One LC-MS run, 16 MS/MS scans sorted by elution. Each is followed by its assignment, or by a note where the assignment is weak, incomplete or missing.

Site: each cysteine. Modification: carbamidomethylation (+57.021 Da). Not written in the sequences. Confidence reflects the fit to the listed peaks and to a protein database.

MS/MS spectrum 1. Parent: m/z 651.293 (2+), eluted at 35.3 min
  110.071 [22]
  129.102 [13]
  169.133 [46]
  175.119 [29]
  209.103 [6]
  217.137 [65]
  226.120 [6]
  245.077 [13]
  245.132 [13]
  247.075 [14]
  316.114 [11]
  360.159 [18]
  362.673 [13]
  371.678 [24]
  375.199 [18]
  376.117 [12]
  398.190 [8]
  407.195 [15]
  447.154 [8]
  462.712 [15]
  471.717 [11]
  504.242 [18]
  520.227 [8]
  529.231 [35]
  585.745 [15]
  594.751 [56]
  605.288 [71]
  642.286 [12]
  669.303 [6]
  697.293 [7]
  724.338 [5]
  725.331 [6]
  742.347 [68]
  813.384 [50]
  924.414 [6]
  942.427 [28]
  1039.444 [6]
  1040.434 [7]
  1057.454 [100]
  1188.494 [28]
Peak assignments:
  175.119 y1
  375.199 y3
  504.242 y4
  605.288 y5
  742.347 y6
  371.678 y6^2
  813.384 y7
  407.195 y7^2
  942.427 y8
  471.717 y8^2
  1057.454 y9
  529.231 y9^2
  1188.494 y10
  594.751 y10^2
  245.132 b2
  360.159 b3
  697.293 b6
  724.338 y6-18
  362.673 y6-18^2
  398.190 y7-18^2
  924.414 y8-18
  462.712 y8-18^2
  1039.444 y9-18
  1040.434 y9-17
  520.227 y9-18^2
  585.745 y10-18^2
  217.137 a2
  669.303 a6
  642.286 precursor-18^2
  209.103 int. AH
  245.077 int. DE
  247.075 int. MD
  316.114 int. DEA
  376.117 int. MDE
  447.154 int. MDEA
  110.071 imm. H
Top hit: IMDEAHTEAER
Assignment confidence: confident, 99%
Bond coverage: 9 of 10

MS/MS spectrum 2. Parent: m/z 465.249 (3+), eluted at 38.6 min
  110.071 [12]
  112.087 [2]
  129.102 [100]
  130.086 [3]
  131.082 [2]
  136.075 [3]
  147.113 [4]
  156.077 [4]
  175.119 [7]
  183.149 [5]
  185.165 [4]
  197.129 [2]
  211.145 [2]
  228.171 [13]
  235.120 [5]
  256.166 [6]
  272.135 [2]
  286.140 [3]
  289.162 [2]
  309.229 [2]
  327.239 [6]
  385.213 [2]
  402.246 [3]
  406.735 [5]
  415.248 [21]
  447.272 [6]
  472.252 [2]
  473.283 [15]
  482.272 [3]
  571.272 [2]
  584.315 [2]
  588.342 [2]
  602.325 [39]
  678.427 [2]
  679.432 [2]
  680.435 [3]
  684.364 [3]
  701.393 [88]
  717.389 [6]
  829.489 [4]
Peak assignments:
  147.113 y1
  482.272 y4
  571.272 b4
  286.140 b4^2
  684.364 b5
  129.102 y1-18
  130.086 y1-17
  110.071 imm. H
  112.087 imm. R-17
  136.075 imm. Y
Top hit: RHYNLIDPHTK
Assignment confidence: fairly confident, 90%
Bond coverage: 4 of 10

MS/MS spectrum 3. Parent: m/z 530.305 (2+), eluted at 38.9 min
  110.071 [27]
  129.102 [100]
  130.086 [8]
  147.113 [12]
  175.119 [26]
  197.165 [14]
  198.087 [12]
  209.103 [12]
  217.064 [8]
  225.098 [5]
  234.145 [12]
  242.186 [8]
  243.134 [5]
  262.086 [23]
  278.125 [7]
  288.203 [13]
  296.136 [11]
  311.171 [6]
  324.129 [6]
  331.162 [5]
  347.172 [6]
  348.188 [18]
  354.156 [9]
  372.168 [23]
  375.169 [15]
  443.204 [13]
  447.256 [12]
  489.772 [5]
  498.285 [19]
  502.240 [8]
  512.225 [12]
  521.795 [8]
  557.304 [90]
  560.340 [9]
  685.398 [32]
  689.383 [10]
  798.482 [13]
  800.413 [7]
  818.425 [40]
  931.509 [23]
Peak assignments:
  147.113 y1
  234.145 y2
  348.188 y3
  447.256 y4
  560.340 y5
  689.383 y6
  818.425 y7
  931.509 y8
  242.186 b2
  129.102 y1-18
  130.086 y1-17
  331.162 y3-17
  800.413 y7-18
  521.795 precursor-17^2
Top hit: KIEEIVNSK
Assignment confidence: confident, 99%
Bond coverage: 8 of 8
Probably co-isolated: M[+15.9949]NIKPLGDR/2 at m/z 530.28, with y1 175.119, b2 262.086, b3 375.169, y5 557.304, y6 685.398, y7 798.482

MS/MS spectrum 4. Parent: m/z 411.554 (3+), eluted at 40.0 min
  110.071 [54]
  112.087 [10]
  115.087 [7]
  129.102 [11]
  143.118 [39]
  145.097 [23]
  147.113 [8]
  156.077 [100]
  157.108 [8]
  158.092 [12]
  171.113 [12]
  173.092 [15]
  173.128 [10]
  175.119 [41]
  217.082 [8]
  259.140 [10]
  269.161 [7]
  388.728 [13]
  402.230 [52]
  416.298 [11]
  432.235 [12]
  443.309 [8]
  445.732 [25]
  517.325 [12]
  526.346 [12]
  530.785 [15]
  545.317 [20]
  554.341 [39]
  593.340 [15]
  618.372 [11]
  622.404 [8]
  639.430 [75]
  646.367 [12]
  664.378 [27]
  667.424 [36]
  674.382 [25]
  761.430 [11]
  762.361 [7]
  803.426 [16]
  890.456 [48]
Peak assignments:
  147.113 y1
  416.298 y3
  674.382 y5
  803.426 y6
  890.456 y7
  445.732 y7^2
  530.785 y9^2
  173.092 b2
  129.102 y1-18
  145.097 a2
  112.087 imm. R-17
Top hit: ATGLSEEEIRK
Assignment confidence: confident, 99%
Bond coverage: 6 of 10
Probably co-isolated: RAGFLTR/2 at m/z 410.74, with y1 175.119, b4 432.235, b5 545.317, y5 593.340, b6 646.367, y6 664.378

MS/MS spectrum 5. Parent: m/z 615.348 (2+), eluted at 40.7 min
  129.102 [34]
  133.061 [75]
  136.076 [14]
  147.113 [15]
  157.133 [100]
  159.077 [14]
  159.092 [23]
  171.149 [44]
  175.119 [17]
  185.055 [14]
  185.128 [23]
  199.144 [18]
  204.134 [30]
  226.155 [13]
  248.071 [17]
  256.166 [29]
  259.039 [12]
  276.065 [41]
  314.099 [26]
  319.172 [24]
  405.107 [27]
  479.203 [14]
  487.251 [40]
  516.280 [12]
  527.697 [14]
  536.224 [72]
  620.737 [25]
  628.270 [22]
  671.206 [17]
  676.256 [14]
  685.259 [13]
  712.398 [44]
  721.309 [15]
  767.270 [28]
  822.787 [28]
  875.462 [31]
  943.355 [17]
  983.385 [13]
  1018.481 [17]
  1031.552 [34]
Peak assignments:
  147.113 y1
  487.251 y4
  712.398 y6
  875.462 y7
  1031.552 y9
  516.280 y9^2
  199.144 b2
  256.166 b3
  129.102 y1-18
  171.149 a2
  136.076 imm. Y
Top hit: VVGVYPKPNEK
Assignment confidence: confident, 99%
Bond coverage: 6 of 10

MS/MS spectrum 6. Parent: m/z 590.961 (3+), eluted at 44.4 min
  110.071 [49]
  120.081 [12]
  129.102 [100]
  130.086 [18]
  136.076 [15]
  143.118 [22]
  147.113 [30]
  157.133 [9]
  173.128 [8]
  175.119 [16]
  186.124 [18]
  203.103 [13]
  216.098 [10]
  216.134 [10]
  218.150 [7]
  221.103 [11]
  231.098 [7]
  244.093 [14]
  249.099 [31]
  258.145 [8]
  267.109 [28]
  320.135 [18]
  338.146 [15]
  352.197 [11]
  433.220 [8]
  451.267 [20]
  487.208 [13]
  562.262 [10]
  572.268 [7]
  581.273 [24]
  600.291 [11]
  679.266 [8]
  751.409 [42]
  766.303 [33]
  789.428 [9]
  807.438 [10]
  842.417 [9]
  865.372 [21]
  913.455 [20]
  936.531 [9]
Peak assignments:
  147.113 y1
  679.266 y5
  766.303 y6
  865.372 y7
  352.197 b3
  451.267 b4
  807.438 b8
  129.102 y1-18
  130.086 y1-17
  258.145 y2-18
  789.428 b8-18
  110.071 imm. H
Top hit: ITHVPTGTVVSCQDEK
Assignment confidence: fairly confident, 90%
Bond coverage: 7 of 15

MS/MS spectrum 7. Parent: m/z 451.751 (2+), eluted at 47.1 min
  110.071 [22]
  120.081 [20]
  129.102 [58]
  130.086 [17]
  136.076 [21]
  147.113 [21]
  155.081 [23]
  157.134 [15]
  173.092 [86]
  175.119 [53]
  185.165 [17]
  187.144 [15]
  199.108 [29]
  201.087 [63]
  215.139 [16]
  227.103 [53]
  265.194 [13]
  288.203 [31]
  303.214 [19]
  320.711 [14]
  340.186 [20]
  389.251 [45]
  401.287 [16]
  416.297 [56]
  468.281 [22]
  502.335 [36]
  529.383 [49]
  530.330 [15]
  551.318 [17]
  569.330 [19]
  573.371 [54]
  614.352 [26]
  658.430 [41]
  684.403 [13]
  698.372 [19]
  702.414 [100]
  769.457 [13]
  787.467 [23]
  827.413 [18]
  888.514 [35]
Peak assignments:
  175.119 y1
  288.203 y2
  389.251 y3
  502.335 y4
  573.371 y5
  702.414 y6
  201.087 b2
  684.403 y6-18
  173.092 a2
Top hit: AEEAITLR
Assignment confidence: confident, 99%
Bond coverage: 6 of 7
Probably co-isolated: KPELTEELIRK/3 at m/z 452.60, with y1 147.113, y2 303.214, y3 416.297, b4 468.281, y4 529.383, b5 569.330, y5 658.430, b6 698.372, y6 787.467, b7 827.413, y7 888.514

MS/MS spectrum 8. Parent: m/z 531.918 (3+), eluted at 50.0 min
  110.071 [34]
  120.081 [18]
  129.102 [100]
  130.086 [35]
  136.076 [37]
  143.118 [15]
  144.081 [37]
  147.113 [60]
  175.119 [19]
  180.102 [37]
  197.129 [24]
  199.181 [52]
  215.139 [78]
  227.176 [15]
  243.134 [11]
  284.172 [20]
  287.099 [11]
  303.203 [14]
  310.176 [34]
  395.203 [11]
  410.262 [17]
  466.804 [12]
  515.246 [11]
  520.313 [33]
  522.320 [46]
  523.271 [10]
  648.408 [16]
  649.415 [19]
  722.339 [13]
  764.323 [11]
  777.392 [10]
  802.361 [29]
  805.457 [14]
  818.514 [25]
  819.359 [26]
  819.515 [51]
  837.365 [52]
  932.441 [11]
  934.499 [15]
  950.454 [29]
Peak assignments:
  147.113 y1
  129.102 y1-18
  130.086 y1-17
  143.118 a2
  110.071 imm. H
  120.081 imm. F
Top hit: IGHMGNATEEM[+15.9949]FIK
Assignment confidence: doubtful, 35%
Competing matches: IGHM[+15.9949]GNATEEMFIK [doubtful, 25%]
Too few site-determining ions to place the modification firmly.

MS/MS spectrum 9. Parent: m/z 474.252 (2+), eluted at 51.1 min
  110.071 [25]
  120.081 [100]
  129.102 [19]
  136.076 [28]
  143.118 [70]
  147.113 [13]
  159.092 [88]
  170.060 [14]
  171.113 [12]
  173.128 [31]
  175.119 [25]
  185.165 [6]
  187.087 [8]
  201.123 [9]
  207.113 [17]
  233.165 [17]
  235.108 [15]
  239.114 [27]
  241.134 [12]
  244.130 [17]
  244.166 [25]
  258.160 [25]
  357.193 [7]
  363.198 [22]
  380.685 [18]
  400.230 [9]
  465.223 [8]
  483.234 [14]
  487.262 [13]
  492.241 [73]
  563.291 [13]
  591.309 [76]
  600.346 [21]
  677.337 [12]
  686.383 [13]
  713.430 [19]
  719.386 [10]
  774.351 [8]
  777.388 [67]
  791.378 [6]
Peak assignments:
  175.119 y1
  363.198 y3
  492.241 y4
  591.309 y5
  777.388 y6
  171.113 b2
  357.193 b3
  380.685 y6-17^2
  143.118 a2
  159.092 imm. W
Top hit: GIWVESTR
Assignment confidence: confident, 99%
Bond coverage: 5 of 7

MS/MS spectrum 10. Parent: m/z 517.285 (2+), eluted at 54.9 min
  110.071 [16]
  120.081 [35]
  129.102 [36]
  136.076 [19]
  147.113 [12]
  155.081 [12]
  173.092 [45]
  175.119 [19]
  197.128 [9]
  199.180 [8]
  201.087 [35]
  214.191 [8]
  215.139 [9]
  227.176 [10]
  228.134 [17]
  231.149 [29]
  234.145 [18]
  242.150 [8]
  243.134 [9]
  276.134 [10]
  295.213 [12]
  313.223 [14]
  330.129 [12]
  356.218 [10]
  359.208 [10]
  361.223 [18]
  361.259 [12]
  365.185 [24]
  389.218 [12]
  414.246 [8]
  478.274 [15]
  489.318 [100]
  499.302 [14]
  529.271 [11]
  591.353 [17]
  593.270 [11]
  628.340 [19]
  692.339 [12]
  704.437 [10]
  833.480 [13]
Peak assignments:
  147.113 y1
  234.145 y2
  365.185 y3
  478.274 y4
  591.353 y5
  704.437 y6
  833.480 y7
  201.087 b2
  330.129 b3
  129.102 y1-18
  173.092 a2
  356.218 int. EII
Top hit: AEEIIIMSK
Assignment confidence: confident, 99%
Bond coverage: 7 of 8

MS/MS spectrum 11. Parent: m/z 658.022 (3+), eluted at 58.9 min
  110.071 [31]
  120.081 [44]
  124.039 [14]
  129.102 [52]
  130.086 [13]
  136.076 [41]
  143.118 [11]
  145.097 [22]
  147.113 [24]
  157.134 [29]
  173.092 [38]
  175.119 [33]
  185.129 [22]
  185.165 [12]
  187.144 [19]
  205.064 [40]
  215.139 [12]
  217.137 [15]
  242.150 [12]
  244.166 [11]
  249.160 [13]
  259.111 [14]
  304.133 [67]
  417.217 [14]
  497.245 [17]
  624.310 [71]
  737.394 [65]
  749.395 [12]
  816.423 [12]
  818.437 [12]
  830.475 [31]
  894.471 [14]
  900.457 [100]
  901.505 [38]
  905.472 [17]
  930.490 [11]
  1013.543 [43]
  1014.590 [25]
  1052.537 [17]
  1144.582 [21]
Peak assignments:
  175.119 y1
  818.437 y7
  905.472 y8
  1052.537 y9
  816.423 y14^2
  894.471 y16^2
  185.129 b2
  242.150 b3
  157.134 a2
  110.071 imm. H
  120.081 imm. F
Top hit: LAGVLTDLHFSPTETSKR
Assignment confidence: fairly confident, 90%
Bond coverage: 7 of 17

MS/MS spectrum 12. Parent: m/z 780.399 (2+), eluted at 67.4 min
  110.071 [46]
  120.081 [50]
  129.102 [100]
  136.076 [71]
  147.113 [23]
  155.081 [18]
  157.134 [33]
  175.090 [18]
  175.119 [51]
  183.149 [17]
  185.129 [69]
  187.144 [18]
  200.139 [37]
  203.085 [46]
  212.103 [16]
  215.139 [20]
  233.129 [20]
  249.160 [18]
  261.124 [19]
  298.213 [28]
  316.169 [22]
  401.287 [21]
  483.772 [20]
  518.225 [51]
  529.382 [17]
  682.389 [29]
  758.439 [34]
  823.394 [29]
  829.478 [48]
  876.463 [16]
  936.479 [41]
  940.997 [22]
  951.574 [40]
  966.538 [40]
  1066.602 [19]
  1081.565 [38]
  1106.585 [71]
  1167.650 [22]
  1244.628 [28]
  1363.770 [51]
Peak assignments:
  175.119 y1
  401.287 y3
  758.439 y6
  829.478 y7
  966.538 y8
  483.772 y8^2
  1081.565 y9
  1244.628 y10
  203.085 b2
  316.169 b3
  175.090 a2
  110.071 imm. H
  136.076 imm. Y
Top hit: MALYDHALEDILR
Assignment confidence: confident, 99%
Bond coverage: 8 of 12

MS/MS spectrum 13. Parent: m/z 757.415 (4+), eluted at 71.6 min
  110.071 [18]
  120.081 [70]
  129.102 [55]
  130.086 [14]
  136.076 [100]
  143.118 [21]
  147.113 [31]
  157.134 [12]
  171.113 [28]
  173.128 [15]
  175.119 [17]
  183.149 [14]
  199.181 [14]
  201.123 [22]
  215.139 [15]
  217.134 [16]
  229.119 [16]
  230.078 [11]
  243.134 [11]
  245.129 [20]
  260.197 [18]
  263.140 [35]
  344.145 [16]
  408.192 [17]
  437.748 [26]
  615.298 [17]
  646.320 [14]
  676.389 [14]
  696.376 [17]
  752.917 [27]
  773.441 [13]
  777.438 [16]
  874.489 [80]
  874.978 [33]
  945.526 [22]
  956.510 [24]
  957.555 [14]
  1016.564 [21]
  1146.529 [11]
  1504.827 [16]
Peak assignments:
  147.113 y1
  260.197 y2
  676.389 y6
  777.438 y7
  874.489 y8
  437.748 y8^2
  945.526 y9
  1016.564 y10
  171.113 b2
  696.376 b14^2
  1504.827 b15
  752.917 b15^2
  874.978 b17^2
  956.510 b18^2
  129.102 y1-18
  130.086 y1-17
  143.118 a2
  173.128 int. SL-28
  201.123 int. SL
  215.139 int. TI
  217.134 int. PF-28
  229.119 int. ID
  245.129 int. PF
  263.140 int. YV
  408.192 int. PFY
  615.298 int. PTSTID
  110.071 imm. H
  120.081 imm. F
  136.076 imm. Y
Top hit: IGTYSLAVLAHAHGIPFYVAAPTSTIDLK
Assignment confidence: fairly confident, 90%
Bond coverage: 12 of 28

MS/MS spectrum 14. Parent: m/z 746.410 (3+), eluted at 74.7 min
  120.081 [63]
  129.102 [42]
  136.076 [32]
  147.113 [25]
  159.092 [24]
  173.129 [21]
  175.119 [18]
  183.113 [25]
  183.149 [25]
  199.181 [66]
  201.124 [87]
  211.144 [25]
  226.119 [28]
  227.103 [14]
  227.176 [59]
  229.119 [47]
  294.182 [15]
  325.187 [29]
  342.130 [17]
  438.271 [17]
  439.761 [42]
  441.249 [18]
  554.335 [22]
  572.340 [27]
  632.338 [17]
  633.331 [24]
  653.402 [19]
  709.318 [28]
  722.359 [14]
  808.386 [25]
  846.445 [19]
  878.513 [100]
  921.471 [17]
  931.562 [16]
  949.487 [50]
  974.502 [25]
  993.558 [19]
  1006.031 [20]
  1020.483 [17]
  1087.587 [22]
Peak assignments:
  147.113 y1
  846.445 y8
  974.502 y9
  1087.587 y10
  949.487 y17^2
  633.331 y17^3
  1006.031 y18^2
  227.176 b2
  129.102 y1-18
  199.181 a2
  342.130 int. PED
Top hit: LILPEDIEQVIQAAEQSGRK
Assignment confidence: fairly confident, 90%
Bond coverage: 6 of 19

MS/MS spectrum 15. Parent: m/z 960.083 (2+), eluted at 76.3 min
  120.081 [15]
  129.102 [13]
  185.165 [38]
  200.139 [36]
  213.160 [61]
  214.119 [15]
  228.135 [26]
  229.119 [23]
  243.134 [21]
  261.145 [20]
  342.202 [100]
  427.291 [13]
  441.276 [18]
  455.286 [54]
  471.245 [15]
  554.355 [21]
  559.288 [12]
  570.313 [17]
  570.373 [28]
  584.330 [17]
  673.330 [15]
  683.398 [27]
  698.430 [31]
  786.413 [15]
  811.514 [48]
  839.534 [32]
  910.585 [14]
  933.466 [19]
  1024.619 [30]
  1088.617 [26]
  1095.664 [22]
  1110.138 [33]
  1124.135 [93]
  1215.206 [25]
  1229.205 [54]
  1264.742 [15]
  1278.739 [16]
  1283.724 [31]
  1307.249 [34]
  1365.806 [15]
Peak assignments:
  839.534 y8
  1365.806 y13
  213.160 b2
  455.286 b4
  554.355 b5
  129.102 y1-18
  185.165 a2
  427.291 a4
  342.202 int. IEV
Top hit: VLIEVNGLEIPLAQALVK
Assignment confidence: tentative, 60%

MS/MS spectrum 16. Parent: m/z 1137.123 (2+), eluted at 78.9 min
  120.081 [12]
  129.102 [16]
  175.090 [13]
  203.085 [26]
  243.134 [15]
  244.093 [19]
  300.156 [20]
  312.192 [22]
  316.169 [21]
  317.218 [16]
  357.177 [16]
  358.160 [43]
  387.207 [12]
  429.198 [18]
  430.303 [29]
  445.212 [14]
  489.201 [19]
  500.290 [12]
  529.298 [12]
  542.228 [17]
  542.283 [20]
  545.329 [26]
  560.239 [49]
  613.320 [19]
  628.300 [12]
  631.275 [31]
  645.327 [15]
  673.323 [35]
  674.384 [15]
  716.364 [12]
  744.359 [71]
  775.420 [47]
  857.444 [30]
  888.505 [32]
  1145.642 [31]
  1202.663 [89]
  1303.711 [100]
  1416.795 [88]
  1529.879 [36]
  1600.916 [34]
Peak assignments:
  317.218 y3
  430.303 y4
  545.329 y5
  775.420 y7
  888.505 y8
  1145.642 y11
  1202.663 y12
  1303.711 y13
  1416.795 y14
  1529.879 y15
  1600.916 y16
  203.085 b2
  316.169 b3
  445.212 b4
  560.239 b5
  673.323 b6
  744.359 b7
  857.444 b8
  129.102 y1-18
  542.228 b5-18
  175.090 a2
  645.327 a6
  716.364 a7
  243.134 int. LE
  300.156 int. DIA
  358.160 int. LED
  429.198 int. EDIA
  489.201 int. MLED
Top hit: AMLEDIAILTGGTVITEDLGLK
Assignment confidence: confident, 99%
Bond coverage: 15 of 21

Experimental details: Digestion was done with trypsin. The fragmentation method was HCD, and the measurements were made on Orbitrap Exploris 480.